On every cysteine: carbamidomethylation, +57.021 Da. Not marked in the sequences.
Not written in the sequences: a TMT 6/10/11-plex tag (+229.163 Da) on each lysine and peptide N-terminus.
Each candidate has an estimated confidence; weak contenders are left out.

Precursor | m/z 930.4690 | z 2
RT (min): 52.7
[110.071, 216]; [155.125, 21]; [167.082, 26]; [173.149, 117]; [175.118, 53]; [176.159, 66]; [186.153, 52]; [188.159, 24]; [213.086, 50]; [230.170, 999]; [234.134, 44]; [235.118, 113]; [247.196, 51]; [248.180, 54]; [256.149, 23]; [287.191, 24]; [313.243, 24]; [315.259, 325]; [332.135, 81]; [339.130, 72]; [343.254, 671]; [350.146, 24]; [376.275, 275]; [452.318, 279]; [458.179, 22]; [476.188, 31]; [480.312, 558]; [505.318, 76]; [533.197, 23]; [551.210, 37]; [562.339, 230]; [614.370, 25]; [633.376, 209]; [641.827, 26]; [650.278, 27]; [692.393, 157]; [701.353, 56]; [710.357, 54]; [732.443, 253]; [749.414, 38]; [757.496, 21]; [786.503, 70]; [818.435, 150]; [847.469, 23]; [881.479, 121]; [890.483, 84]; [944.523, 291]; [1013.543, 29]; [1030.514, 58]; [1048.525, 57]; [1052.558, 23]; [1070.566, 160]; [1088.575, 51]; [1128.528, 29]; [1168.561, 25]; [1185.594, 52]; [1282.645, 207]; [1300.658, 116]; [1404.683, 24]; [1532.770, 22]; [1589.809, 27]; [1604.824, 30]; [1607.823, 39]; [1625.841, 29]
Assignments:
ion	m/z
y1	376.275
y2	505.318
y3	562.339
y4	633.376
y5	732.443
y6	847.469
y7	944.523
b1	343.254
b2	480.312
b4	692.393
b5	749.414
y8-98	1013.543
y9-98	1070.566
y10-98	1185.594
y11-98	1282.645
y11-98^2+	641.827
y12-98^2+	710.357
b6-98	818.435
b8-98	1030.514
a1	315.259
a2	452.318
precursor-98^2+	881.479
internal PD	213.086
internal HP	235.118
internal HPD	350.146
immonium H	110.071
cleaved tag	230.170
Assignment: LHPDGS[+79.9663]PDVAGEK (prob. 99%)
Modifications: phosphorylation on S6
Elemental formula: C72[13C]8H129N18[15N]2O28P
Error: +0.1 ppm
Explained intensity: 78%
Bond coverage: 11 of 12
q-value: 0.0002
Source protein: Treslin (TICRR, Q7Z2Z1)
Protein positions: 594-606
Precursor neutral mass: 1858.923 Da

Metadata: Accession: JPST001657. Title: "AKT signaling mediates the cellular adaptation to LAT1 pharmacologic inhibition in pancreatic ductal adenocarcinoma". The sample analysed here came from Homo sapiens. Protease used: trypsin. Instrument | Q Exactive.